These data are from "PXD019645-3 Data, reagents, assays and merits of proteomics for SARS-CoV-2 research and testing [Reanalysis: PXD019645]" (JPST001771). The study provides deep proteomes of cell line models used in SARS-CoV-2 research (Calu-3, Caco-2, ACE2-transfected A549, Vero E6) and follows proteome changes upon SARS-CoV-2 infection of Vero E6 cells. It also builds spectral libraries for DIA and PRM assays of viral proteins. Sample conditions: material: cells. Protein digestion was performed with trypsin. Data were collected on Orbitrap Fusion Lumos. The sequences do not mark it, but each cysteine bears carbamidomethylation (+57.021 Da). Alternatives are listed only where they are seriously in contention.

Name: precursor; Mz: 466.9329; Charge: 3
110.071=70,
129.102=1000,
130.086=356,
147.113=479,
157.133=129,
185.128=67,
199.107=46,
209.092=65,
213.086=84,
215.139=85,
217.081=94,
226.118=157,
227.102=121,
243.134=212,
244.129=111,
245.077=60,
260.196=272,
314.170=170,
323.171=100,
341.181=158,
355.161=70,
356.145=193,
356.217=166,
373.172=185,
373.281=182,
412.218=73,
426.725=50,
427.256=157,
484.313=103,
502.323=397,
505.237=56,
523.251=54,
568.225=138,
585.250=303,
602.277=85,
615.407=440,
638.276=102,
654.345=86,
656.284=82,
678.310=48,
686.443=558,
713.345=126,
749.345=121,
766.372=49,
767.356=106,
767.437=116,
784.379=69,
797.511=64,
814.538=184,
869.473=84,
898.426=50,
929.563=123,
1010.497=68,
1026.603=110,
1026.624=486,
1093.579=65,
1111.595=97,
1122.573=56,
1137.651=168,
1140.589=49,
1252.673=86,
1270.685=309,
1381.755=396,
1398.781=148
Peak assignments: 147.113 [y1 +K], 260.196 [y2 +L], 373.281 [y3 +L], 502.323 [y4 +E], 615.407 [y5 +I], 686.443 [y6 +A], 814.538 [y7 +K], 929.563 [y8 +D], 1026.624 [y9 +P], 1270.685 [y11 +DE], 244.129 [b2 +KD], 373.172 [b3 +E], 585.250 [b5 +PD], 713.345 [b6 +K], 784.379 [b7 +A], 1252.673 [b11], 129.102 [y1-18], 130.086 [y1-17], 484.313 [y4-18], 797.511 [y7-17], 1137.651 [y10-18], 226.118 [b2-18], 227.102 [b2-17], 355.161 [b3-18], 356.145 [b3-17], 568.225 [b5-17], 766.372 [b7-18], 767.356 [b7-17], 1122.573 [b10-17], 1398.781 [p], 157.133 [AI-28 internal], 185.128 [AI internal], 213.086 [PD internal], 215.139 [IE-28 internal], 217.081 [DE-28 internal], 243.134 [IE internal], 245.077 [DE internal], 314.170 [AIE internal], 341.181 [PDK internal], 356.217 [IEL internal], 412.218 [PDKA internal], 427.256 [AIEL internal], 654.345 [PDKAIE internal]
Rank 1: KDEPDKAIELLK 0.99
Monoisotopic mass: 1397.7766 Da | Share of listed intensity explained: 82% | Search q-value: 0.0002 | Precursor neutral mass: 1397.777 Da | Stretches of unproven order: none